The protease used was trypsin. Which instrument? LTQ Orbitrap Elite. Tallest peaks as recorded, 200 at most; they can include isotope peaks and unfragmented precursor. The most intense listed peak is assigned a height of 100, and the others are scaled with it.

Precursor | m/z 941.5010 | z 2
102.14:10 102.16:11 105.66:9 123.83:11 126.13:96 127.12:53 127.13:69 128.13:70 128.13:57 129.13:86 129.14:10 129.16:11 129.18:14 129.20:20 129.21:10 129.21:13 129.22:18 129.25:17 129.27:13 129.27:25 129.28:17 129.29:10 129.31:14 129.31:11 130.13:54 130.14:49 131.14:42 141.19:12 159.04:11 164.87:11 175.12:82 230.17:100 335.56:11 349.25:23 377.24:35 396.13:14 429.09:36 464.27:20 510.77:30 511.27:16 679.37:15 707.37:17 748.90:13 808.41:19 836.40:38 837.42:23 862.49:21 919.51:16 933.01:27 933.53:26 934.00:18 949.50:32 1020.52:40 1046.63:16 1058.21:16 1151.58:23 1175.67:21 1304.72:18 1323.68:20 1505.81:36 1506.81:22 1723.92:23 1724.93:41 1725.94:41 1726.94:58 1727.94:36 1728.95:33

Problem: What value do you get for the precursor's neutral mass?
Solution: 1880.987 Da = 2 × (m/z − 1.00728).

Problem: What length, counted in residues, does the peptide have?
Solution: 15 residues long.

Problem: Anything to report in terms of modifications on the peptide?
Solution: The answer is yes: a TMT 6/10/11-plex tag on the N-terminus.

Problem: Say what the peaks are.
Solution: 175.12 (y1), 862.49 (y8), 933.53 (y9), 1046.63 (y10), 1175.67 (y11), 1304.72 (y12), 377.24 (b1), 464.27 (b2), 707.37 (b4), 836.40 (b5), 949.50 (b6), 1020.52 (b7), 1151.58 (b8), 1323.68 (b10), 349.25 (a1), 679.37 (a4), 808.41 (a5), 933.01 (p-NH3(2+)), 230.17 (whole tag), 126.13 (reporter ion), 127.12 (reporter ion), 127.13 (reporter ion), 128.13 (reporter ion), 128.13 (reporter ion), 129.13 (reporter ion), 129.14 (reporter ion), 130.13 (reporter ion), 130.14 (reporter ion), 131.14 (reporter ion)

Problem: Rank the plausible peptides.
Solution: (tmt)-FSNEEIAMATVTALR (prob. 0.99)